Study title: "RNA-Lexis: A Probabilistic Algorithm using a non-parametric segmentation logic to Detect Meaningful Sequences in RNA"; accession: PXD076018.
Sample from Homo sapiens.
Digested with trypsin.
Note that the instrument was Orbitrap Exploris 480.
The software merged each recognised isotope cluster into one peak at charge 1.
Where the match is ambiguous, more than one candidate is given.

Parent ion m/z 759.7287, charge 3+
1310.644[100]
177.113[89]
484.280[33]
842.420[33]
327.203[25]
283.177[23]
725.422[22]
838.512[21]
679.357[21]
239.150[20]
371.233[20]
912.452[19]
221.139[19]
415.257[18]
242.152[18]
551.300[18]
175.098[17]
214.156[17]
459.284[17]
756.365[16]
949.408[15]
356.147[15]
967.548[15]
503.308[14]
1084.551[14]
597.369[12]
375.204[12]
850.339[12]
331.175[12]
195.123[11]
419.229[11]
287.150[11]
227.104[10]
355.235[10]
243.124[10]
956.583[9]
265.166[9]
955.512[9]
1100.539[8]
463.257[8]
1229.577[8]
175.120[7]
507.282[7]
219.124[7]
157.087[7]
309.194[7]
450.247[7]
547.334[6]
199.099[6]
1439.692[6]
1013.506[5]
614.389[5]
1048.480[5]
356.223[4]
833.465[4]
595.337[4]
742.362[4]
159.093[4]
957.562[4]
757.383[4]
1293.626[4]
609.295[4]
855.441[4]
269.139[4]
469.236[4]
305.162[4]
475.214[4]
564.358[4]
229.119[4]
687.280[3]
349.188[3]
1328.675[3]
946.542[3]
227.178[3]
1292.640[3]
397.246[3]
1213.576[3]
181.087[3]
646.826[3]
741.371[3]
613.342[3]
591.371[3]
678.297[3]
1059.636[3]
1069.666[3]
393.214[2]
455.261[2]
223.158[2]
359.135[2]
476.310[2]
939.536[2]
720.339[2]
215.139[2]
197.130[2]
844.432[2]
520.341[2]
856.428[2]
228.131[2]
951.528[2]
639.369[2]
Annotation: {"175.120": "y1", "214.156": "a2", "242.152": "b2", "331.175": "y5-H2O++", "355.235": "b3", "356.147": "internal-EPE", "356.223": "internal-LLE", "450.247": "y3", "469.236": "internal-LEPE", "484.280": "b4", "551.300": "y4", "597.369": "b5", "646.826": "y10-H2O++", "679.357": "y5", "720.339": "y11++", "725.422": "b6", "838.512": "b7", "842.420": "y6", "955.512": "y7", "967.548": "b8", "1084.551": "y8", "1213.576": "y9", "1292.640": "y10-H2O", "1293.626": "y10-NH3", "1310.644": "y10", "1439.692": "y11"}
Possible peptides:
* (cam)-ALLELQLEPEELYQTFQR [75%]